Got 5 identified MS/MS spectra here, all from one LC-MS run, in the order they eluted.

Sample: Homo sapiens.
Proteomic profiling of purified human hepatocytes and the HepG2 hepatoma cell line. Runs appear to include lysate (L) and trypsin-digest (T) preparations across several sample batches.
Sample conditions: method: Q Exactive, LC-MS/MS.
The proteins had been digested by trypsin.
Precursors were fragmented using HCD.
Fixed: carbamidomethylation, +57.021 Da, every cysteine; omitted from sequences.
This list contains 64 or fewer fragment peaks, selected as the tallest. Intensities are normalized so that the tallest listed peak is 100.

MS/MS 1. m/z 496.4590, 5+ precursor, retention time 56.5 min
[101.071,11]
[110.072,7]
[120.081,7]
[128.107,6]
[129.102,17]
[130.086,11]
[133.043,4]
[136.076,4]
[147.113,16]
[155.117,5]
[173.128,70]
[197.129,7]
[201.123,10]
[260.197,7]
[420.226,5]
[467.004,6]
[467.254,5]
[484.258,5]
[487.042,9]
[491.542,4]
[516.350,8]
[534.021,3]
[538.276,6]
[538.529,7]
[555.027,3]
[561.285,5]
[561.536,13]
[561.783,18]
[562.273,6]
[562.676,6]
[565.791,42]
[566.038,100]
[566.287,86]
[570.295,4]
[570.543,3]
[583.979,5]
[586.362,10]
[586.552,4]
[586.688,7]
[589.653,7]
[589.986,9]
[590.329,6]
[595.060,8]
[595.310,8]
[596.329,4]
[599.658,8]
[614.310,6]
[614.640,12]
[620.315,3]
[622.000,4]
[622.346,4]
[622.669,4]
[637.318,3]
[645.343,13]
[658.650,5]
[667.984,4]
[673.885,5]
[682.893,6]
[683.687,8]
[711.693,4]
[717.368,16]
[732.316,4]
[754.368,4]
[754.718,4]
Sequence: TVQTDHNAVQRHRSTIVDCLK [90%]
Annotation:
* 173.128 = a2
* 129.102 = y1-18
* 717.368 = y18^3+
* 147.113 = y1
* 645.343 = y16^3+
* 130.086 = y1-17
* 101.071 = imm Q
* 201.123 = b2
* 683.687 = y17^3+
* 599.658 = y15^3+
* 260.197 = y2
* 110.072 = imm H
* 420.226 = y3
* 133.043 = imm C(cam)

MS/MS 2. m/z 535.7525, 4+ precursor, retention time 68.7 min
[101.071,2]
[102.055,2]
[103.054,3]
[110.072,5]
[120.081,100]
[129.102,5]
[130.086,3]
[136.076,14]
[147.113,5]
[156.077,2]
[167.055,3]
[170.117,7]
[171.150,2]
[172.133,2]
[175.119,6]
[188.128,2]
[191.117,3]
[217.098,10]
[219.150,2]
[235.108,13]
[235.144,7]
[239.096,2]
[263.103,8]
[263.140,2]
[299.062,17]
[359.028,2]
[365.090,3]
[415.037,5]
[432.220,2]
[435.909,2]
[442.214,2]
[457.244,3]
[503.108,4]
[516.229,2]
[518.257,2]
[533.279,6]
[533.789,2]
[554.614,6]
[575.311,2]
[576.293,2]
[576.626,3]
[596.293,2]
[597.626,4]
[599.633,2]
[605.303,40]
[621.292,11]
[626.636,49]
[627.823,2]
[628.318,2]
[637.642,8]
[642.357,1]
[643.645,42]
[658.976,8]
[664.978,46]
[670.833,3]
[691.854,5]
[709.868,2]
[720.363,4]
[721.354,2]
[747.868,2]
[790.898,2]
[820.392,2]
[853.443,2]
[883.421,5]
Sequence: FDSEYERM[+15.9949]GRGPGPLQER [99%]
Annotation:
* 120.081 = imm F
* 626.636 = y16^3+
* 664.978 = y17^3+
* 136.076 = imm Y
* 235.108 = a2
* 263.103 = b2
* 175.119 = y1
* 554.614 = y14^3+
* 597.626 = y15^3+
* 457.244 = y12^3+
* 432.220 = y3
* 102.055 = imm E
* 533.789 = y10^2+
* 101.071 = imm Q
* 642.357 = y5

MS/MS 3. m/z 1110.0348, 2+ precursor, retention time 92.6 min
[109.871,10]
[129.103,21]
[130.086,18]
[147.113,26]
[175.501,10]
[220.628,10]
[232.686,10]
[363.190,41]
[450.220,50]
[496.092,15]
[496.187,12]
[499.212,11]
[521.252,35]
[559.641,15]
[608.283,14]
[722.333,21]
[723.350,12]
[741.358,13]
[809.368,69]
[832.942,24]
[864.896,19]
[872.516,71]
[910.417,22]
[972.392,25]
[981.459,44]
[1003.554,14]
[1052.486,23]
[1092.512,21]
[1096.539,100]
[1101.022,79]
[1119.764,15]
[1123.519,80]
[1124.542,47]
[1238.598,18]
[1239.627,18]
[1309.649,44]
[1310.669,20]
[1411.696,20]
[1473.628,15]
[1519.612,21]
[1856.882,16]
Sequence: VFSVRGTSFDAAATSGGSASSEK [99%]
Annotation:
* 1096.539 = b10
* 1123.519 = y13
* 1101.022 = precursor-18^2+
* 809.368 = y9
* 450.220 = y4
* 981.459 = y11
* 1309.649 = b13
* 363.190 = y3
* 521.252 = y5
* 147.113 = y1
* 1052.486 = y12
* 910.417 = y10
* 129.103 = y1-18
* 722.333 = y8
* 130.086 = y1-17
* 1238.598 = b12
* 1856.882 = b20
* 608.283 = y6

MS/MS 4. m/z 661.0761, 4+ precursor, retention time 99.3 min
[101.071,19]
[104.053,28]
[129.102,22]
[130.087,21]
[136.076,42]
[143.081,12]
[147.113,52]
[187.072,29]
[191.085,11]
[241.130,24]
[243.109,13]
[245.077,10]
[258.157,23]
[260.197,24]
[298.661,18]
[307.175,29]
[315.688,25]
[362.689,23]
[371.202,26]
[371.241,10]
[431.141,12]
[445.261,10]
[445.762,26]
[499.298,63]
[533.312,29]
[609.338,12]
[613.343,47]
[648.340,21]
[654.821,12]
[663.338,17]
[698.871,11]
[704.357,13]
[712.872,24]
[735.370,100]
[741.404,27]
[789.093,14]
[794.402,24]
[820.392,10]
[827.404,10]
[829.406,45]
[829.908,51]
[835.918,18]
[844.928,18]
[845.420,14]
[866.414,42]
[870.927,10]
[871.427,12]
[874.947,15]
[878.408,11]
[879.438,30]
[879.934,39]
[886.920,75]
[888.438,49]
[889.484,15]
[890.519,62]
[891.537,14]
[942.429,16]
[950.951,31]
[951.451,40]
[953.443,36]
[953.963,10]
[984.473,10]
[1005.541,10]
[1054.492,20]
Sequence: TRLQNQQN[+0.9840]GQRVYTSMSDCLIK [98%]
Annotation:
* 735.370 = y6
* 886.920 = y15^2+
* 499.298 = b4
* 147.113 = y1
* 829.908 = y14^2+ M+1
* 888.438 = b15^2+
* 613.343 = b5
* 829.406 = y14^2+
* 136.076 = imm Y
* 866.414 = y7
* 951.451 = y16^2+ M+1
* 879.934 = b15-17^2+
* 953.443 = y8
* 950.951 = y16^2+
* 879.438 = b15-18^2+
* 307.175 = b5^2+
* 533.312 = y4
* 104.053 = imm M
* 741.404 = b6
* 371.202 = b6^2+
* 794.402 = b13^2+
* 712.872 = b12^2+
* 241.130 = b2-17
* 260.197 = y2
* 258.157 = b2
* 362.689 = b6-17^2+
* 129.102 = y1-18
* 648.340 = y5
* 130.087 = y1-17
* 1054.492 = y9
* 101.071 = imm Q
* 844.928 = b14^2+
* 298.661 = b5-17^2+
* 835.918 = b14-18^2+
* 663.338 = b11^2+
* 942.429 = y16-17^2+
* 243.109 = int. QN
* 704.357 = b12-17^2+
* 654.821 = b11-17^2+
* 878.408 = y15-17^2+
* 371.241 = b3
* 953.963 = b16^2+

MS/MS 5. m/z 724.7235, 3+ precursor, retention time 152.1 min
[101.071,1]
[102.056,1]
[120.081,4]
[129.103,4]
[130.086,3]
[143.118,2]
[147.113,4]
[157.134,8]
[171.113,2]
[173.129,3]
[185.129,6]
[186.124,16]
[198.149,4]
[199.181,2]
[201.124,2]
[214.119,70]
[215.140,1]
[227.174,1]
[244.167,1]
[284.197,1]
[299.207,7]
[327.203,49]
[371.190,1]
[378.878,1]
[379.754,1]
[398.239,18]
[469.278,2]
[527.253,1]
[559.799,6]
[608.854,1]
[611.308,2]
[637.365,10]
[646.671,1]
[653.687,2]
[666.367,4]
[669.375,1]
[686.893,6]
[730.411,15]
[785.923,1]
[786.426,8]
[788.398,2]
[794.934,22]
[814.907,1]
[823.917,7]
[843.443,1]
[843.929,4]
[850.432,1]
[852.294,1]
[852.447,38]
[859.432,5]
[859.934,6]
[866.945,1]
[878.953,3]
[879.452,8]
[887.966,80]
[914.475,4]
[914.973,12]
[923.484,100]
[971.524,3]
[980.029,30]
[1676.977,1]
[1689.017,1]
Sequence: [+43.0058]-GILAADESVGTMGNRLQRIK [99%]
Annotation:
* 923.484 = y17^2+
* 887.966 = y16^2+
* 214.119 = b2
* 327.203 = b3
* 852.447 = y15^2+
* 980.029 = y18^2+
* 794.934 = y14^2+
* 398.239 = b4
* 186.124 = a2
* 730.411 = y13^2+
* 914.973 = y17-17^2+
* 637.365 = y11^2+
* 879.452 = y16-17^2+
* 786.426 = y14-17^2+
* 157.134 = int. LA-28
* 299.207 = a3
* 185.129 = int. LA
* 686.893 = y12^2+
* 147.113 = y1
* 843.929 = y15-17^2+
* 129.103 = y1-18
* 914.475 = y17-18^2+
* 971.524 = y18-17^2+
* 130.086 = y1-17
* 653.687 = y18^3+
* 469.278 = b5
* 199.181 = int. IL-28
* 227.174 = int. IL
* 785.923 = y14-18^2+
* 608.854 = y10^2+
* 843.443 = y15-18^2+
* 814.907 = b16^2+
* 101.071 = imm Q
* 102.056 = imm E